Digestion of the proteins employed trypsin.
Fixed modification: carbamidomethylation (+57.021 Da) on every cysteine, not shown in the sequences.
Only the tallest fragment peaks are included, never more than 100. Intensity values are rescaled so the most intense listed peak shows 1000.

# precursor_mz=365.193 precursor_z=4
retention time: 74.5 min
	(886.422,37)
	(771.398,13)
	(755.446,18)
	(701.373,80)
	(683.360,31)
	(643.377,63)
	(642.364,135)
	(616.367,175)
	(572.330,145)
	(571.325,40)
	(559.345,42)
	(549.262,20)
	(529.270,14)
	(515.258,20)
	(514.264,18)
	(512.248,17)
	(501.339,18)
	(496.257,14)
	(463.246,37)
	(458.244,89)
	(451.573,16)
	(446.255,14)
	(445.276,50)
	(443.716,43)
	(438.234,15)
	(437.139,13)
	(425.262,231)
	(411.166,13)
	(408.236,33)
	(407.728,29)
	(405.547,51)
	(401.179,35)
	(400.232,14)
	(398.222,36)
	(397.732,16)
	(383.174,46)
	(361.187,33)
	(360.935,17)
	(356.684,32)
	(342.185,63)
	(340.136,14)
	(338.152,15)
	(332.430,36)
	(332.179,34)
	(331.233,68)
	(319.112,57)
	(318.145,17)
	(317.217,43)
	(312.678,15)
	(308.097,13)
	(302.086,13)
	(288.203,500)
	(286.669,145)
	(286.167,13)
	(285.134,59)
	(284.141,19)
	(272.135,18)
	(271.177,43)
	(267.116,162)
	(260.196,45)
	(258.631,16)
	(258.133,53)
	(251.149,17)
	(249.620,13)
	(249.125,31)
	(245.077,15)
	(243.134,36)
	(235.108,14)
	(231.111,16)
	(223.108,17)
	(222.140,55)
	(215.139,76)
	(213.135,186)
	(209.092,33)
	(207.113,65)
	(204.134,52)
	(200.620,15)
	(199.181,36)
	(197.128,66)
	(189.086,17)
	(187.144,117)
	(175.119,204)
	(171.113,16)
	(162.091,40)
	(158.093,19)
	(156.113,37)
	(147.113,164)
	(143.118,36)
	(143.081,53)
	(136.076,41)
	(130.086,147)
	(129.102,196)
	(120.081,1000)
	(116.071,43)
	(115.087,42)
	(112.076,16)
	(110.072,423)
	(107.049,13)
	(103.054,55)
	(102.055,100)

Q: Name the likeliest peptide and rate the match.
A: DKRDELEFHLR
Est. probability: 0.99

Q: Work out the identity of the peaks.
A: 102.055 [immonium E], 110.072 [immonium H], 120.081 [immonium F], 158.093 [y1-NH3], 175.119 [y1], 200.620 [b3 2+], 213.135 [y3 2+], 215.139 [internal-EL-CO], 243.134 [internal-EL], 245.077 [internal-DE], 249.125 [b4-H2O 2+], 249.620 [b4-NH3 2+], 251.149 [internal-HL], 258.133 [b4 2+], 271.177 [y2-NH3], 272.135 [internal-RD], 285.134 [internal-FH], 286.669 [y4 2+], 288.203 [y2], 342.185 [y5-H2O 2+], 360.935 [p-NH3 4+], 398.222 [internal-FHL], 400.232 [b3], 401.179 [internal-RDE], 405.547 [y9 3+], 407.728 [y6 2+], 408.236 [y3-NH3], 425.262 [y3], 443.716 [b7 2+], 463.246 [y7-H2O 2+], 514.264 [internal-RDEL], 515.258 [b4], 529.270 [internal-KRDE], 572.330 [y4], 683.360 [y5-H2O], 701.373 [y5], 886.422 [b7]

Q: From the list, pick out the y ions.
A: y1, y2, y3, y4, y5, y6 and y9.

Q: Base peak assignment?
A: The peak at m/z 120.081 is immonium F: the immonium ion of phenylalanine.

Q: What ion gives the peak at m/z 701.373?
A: The m/z 701.373 peak is y5, meaning the last 5 residues (EFHLR), charge 1+.